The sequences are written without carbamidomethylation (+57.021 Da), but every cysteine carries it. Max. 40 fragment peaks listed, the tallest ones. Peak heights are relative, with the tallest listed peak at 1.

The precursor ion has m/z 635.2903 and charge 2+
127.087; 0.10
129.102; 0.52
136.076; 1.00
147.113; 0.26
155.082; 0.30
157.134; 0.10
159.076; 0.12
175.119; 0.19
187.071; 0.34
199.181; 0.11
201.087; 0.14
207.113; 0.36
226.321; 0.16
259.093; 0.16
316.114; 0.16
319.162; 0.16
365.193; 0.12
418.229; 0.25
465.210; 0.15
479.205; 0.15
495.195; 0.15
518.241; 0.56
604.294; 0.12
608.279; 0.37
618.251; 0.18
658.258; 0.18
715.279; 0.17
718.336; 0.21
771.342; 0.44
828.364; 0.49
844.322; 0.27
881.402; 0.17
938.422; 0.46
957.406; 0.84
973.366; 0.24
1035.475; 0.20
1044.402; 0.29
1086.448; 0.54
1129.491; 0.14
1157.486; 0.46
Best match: YAPGYNADVGDK, 99%
Modifications: none; Elemental formula: C56H80N14O20; Explained intensity: 39%; Bond coverage: 8 of 11; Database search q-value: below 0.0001; Observed mass: 1268.566 Da; Residues the ladder does not order: Y1-A2, A7-D8, G10-D11
Matched peaks: y_1 147.113, y_3 319.162, y_4 418.229, y_6 604.294, y_7 718.336, y_8 881.402, y_9 938.422, y_10 1035.475, y_10++ 518.241, y_1-H2O 129.102, a_2 207.113, internal PGYNAD 618.251, immonium Y 136.076

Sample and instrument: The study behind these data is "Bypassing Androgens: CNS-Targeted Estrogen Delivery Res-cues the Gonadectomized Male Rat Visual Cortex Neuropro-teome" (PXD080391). The material is from Rattus norvegicus. Sample details: strain: Brown Norway; material: visual cortex; treatment: orchiectomy. Enzyme used for proteolysis: trypsin. Analysis was carried out on Orbitrap Exploris 480.